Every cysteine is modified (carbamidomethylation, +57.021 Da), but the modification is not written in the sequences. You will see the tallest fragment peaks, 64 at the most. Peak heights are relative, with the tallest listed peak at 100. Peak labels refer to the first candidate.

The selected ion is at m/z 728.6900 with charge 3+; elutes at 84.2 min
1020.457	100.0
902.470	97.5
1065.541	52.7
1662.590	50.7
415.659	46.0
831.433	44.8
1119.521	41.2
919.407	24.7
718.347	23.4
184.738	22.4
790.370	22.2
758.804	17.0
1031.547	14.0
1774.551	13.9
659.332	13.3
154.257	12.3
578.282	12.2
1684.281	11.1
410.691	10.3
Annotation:
- y5, 659.33
- y6 +M, 790.37
- y7 +E, 919.41
- y8 +T, 1020.46
- y9 +V, 1119.52
- b6, 718.35
- b7 +L, 831.43
- b8 +A, 902.47
- b9 +Y, 1065.54
Best match: ERVDAFLAYVTEMAEHFR
Chance of being right: 90%
Runners-up: n/a
Modifications: none; Chemical formula: C98H146N26O29S; Calculated mass: 2183.0470 Da; Error: +0.5 ppm; Explained intensity: 67%; Bonds covered: 8 of 17; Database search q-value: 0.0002

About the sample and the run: The sample was sourced from Drosophila melanogaster. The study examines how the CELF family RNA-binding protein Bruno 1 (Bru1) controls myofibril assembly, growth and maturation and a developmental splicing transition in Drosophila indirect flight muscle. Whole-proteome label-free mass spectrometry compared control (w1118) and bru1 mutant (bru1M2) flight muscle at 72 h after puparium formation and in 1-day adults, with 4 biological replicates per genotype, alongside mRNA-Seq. Experimental condition: material: flight muscle. The peptides come from proteins digested with trypsin. The spectra come from Q Exactive HF, and fragmentation was by HCD.